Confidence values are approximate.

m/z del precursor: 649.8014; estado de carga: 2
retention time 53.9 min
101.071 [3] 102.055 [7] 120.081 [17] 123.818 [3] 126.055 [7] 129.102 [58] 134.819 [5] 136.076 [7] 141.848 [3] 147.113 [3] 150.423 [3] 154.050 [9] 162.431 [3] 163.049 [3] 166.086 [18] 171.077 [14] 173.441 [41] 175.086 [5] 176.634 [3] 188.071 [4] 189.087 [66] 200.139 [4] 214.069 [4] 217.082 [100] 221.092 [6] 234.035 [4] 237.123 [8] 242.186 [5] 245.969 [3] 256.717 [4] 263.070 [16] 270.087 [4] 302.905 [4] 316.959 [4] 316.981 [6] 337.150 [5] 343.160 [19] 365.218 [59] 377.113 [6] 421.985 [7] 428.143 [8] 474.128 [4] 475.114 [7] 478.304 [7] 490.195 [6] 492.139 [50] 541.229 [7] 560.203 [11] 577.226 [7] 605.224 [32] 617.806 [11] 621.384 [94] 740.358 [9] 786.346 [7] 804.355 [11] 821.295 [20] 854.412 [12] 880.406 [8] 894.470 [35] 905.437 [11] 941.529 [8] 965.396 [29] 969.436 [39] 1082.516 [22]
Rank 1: SEIDM[+15.9949]NDIKAF
Match probability: 99%
Modified residues: oxidation on M5; Formula: C55H87N13O21S; Calculated monoisotopic mass: 1297.5860 Da; Explained intensity: 46%; Cleavages seen: 7 of 10; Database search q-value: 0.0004; Protein: Annexin A1 (ANXA1, P04083); Protein's organism: Homo sapiens; Neutral mass: 1297.588 Da; Residues whose order the peaks leave open: S1-E2, M5-D7
Explained peaks: 102.055 [imm(E)], 120.081 [imm(F)], 166.086 [y1], 189.087 [a2], 217.082 [b2], 237.123 [y2], 343.160 [internal-NDI], 365.218 [y3], 377.113 [internal-DM[+15.9949]N], 478.304 [y4], 490.195 [internal-IDM[+15.9949]N], 492.139 [internal-DM[+15.9949]ND], 821.295 [b7], 854.412 [y7], 905.437 [y8-CH4SO], 969.436 [y8], 1082.516 [y9]

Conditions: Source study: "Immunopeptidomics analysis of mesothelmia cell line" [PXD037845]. Source organism: Homo sapiens. Digestion enzyme: none used. The spectra were recorded on Orbitrap Fusion.